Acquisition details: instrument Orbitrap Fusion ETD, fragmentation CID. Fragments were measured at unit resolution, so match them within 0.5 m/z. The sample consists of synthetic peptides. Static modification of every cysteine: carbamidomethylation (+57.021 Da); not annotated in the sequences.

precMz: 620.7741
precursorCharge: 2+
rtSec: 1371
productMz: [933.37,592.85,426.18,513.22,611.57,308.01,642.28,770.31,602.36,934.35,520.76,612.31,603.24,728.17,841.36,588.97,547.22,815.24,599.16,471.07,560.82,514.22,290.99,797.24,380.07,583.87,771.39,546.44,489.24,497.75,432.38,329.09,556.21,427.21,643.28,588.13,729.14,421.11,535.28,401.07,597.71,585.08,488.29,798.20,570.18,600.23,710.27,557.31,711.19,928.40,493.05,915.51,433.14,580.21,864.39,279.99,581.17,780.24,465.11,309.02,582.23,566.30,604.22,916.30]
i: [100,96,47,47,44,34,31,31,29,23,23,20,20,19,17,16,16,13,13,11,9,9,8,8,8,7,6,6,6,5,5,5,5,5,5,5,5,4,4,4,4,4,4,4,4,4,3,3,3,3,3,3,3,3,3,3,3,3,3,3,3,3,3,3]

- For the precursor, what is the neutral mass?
  The m/z less the proton mass (1.00728), all multiplied by 2, is 1239.534 Da.

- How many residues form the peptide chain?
  Its length is 10 residues.

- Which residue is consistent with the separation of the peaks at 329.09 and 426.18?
  The separation is 97.09, consistent with proline (P) at residue mass 97.05.

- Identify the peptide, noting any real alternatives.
  FCYQESPGPR (almost certain)

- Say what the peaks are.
  329.09,y3
426.18,y4
513.22,y5
642.28,y6
770.31,y7
933.37,y8
547.22,y9^2
308.01,b2
471.07,b3
599.16,b4
728.17,b5
815.24,b6
290.99,b2-NH3
710.27,b5-H2O
797.24,b6-H2O
279.99,a2
611.57,p-H2O^2
427.21,y4 13C
514.22,y5 13C
600.23,b4 13C
643.28,y6 13C
729.14,b5 13C
771.39,y7 13C
934.35,y8 13C

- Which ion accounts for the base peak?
  m/z 933.37 is due to y8, that is, the last 8 residues (YQESPGPR), charge 1+.

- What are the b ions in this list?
  b2, b3, b4, b5 and b6.

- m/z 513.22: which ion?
  The signal at m/z 513.22 is annotated y5: the last 5 residues (SPGPR), charge 1+.